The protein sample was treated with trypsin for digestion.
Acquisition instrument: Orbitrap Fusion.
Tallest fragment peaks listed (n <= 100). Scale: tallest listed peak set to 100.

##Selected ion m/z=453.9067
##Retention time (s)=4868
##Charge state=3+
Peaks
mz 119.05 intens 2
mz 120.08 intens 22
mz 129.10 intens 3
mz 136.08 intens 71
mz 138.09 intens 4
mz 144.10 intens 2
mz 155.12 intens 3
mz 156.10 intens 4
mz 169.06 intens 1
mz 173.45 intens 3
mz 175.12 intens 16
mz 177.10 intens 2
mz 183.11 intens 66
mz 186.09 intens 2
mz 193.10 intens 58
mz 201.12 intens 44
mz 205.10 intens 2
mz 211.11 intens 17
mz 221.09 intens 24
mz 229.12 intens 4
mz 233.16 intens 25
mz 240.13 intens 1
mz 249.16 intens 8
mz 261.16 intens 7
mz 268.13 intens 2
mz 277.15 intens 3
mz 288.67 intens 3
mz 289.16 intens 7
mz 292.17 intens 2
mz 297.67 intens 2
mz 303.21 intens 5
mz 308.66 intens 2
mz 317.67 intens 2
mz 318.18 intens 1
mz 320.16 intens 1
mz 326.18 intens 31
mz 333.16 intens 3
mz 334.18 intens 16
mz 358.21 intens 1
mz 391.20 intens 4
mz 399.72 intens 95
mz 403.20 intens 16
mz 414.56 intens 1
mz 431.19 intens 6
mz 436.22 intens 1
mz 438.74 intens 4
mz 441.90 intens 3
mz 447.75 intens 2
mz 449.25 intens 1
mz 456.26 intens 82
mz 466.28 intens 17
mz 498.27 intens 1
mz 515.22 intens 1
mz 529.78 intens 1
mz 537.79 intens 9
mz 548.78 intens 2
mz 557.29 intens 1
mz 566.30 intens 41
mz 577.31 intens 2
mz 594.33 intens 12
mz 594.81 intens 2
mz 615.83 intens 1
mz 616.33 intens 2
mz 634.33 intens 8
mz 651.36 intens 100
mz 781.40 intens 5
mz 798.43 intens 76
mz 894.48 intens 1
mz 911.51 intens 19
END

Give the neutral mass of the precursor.
Subtract 1.00728 from the m/z and multiply the result by 3: 1358.698 Da.

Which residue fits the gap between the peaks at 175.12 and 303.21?
The difference is 128.09, which corresponds to lysine (K), residue mass 128.09.

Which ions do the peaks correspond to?
120.08 → F immonium
136.08 → Y immonium
175.12 → y1
177.10 → int(FG-CO)
186.09 → int(GQ)
193.10 → int(GY-CO)
201.12 → a2
205.10 → int(FG)
211.11 → b2-H2O
221.09 → int(GY)
229.12 → b2
233.16 → int(LF-CO)
249.16 → int(YL-CO)
261.16 → int(LF)
268.13 → b3-H2O
277.15 → int(YL)
289.16 → y4-NH3++
292.17 → int(YK)
297.67 → y4++
303.21 → y2
317.67 → y5-NH3++
318.18 → int(LFG)
320.16 → int(VGY)
326.18 → y5++
333.16 → int(FGQ)
334.18 → int(GYL)
391.20 → y6-NH3++
399.72 → y6++
431.19 → b4-H2O
447.75 → y7-NH3++
449.25 → y3-NH3
456.26 → y7++
466.28 → y3
537.79 → y8++
566.30 → y9++
577.31 → y4-NH3
594.33 → y4
615.83 → y10++
616.33 → y10++ iso1
634.33 → y5-NH3
651.36 → y5
781.40 → y6-NH3
798.43 → y6
894.48 → y7-NH3
911.51 → y7

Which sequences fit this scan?
1) EVGYLFGQYKR 99%

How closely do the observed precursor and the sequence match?
Since the calculated m/z is 453.9067, the error works out to 0.0 ppm.